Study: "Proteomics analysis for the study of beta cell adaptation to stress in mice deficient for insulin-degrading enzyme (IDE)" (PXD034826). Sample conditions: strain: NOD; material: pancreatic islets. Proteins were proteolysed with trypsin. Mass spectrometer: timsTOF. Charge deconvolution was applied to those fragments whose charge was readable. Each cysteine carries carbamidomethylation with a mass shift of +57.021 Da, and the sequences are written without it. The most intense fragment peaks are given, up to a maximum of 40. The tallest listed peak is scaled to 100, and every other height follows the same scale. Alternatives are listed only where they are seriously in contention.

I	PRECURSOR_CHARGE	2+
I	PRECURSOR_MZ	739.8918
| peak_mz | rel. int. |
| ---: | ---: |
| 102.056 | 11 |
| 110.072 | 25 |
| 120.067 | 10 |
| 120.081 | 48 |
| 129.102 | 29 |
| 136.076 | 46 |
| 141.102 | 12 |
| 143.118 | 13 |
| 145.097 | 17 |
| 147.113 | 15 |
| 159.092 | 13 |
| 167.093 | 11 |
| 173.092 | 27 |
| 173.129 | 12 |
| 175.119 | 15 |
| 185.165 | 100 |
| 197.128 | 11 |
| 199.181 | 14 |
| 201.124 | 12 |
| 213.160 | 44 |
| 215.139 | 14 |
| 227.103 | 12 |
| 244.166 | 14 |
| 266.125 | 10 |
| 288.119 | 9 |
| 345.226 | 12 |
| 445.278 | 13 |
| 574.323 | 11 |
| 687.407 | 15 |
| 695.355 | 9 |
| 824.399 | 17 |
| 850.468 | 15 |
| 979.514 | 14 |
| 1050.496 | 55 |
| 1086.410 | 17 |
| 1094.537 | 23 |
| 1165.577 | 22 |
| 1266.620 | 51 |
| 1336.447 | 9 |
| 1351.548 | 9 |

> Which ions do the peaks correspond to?
y1 +K 147.113
y4 +NAL 445.278
y5 +E 574.323
y6 +L 687.407
y7 +Y 850.468
y8 +E 979.514
y9 +D 1094.537
y10 +A 1165.577
y11 +T 1266.620
b2 +VI 213.160
y1-H2O 129.102
a2 185.165
int TA-CO 145.097
int TA 173.092
int IT-H2O 197.128
int IT 215.139
int TAD 288.119
E immonium 102.056
Y immonium 136.076

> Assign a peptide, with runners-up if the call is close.
VITADEYLENALK, very strong

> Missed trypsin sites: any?
Zero missed sites.

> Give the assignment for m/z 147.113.
The m/z 147.113 peak is y1, meaning the last residue (K), charge 1+.

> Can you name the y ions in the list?
y1, y4, y5, y6, y7, y8, y9, y10 and y11.